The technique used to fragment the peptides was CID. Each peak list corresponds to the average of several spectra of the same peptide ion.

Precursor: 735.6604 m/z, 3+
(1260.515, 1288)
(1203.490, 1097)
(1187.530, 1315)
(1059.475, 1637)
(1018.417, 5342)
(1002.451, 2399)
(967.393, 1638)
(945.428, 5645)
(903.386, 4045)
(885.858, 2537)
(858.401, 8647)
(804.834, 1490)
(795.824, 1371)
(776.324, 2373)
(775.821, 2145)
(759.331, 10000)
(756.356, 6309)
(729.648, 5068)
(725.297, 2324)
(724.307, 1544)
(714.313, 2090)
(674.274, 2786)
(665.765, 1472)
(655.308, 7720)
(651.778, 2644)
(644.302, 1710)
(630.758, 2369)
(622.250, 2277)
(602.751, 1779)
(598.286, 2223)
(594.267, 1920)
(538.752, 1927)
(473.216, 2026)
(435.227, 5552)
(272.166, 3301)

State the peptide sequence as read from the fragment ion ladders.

With m/z 735.6604 and charge 3+, the precursor has a neutral mass of 2203.959 Da.

y ladder from the C-terminus, baseline water + proton = 19.018:
y2 272.166: +253.148 = maybe P + R; order not shown
y3 435.227: +163.061 = Y
y4 598.286: +163.059 = Y
y5 655.308: +57.022 = G
y6 756.356: +101.048 = T
y7 903.386: +147.030 = M(+15.99)
y8 1018.417: +115.031 = D
y10 1203.490: +185.073 = maybe A + N, or G + Q; order not shown
y11 1260.515: +57.025 = G
Last y -> MH+ (whole peptide): 944.45 = a gap, not read here

Series: b; read from: N-terminus; start: a proton (1.007):
b? 644.302: +643.295 = a gap, not read here
b? 759.331: +115.029 = D
b? 858.401: +99.070 = V
b? 945.428: +87.027 = S
b? 1002.451: +57.023 = G
b? 1059.475: +57.024 = G
b? 1187.530: +128.055 = Q

Putting the steps together: [gap 643.295]DVSGGQDM(ox)TGYY[gap 253.148]. This is not a full sequence.

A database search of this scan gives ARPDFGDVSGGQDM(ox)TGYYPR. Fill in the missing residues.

The gap of 643.295 is ARPDFG, calculated 643.308.
The gap of 253.148 is PR, calculated 253.154.
The whole peptide comes to 2203.959 Da, against 2203.959 measured.

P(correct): 0.99
Identified fragments: {"272.166": "y2", "435.227": "y3", "598.286": "y4", "655.308": "y5", "756.356": "y6", "903.386": "y7", "1018.417": "y8", "1203.490": "y10", "1260.515": "y11", "630.758": "y11²⁺", "674.274": "y12²⁺", "644.302": "b6", "759.331": "b7", "858.401": "b8", "945.428": "b9", "473.216": "b9²⁺", "1002.451": "b10", "1059.475": "b11", "1187.530": "b12", "594.267": "b12²⁺", "651.778": "b13²⁺", "725.297": "b14²⁺", "775.821": "b15²⁺", "885.858": "b17²⁺", "967.393": "b18²⁺", "622.250": "y11-NH3²⁺", "665.765": "y12-NH3²⁺", "795.824": "b16-NH3²⁺", "714.313": "p-CH4SO³⁺", "729.648": "p-H2O³⁺", "776.324": "b15²⁺ M+1"}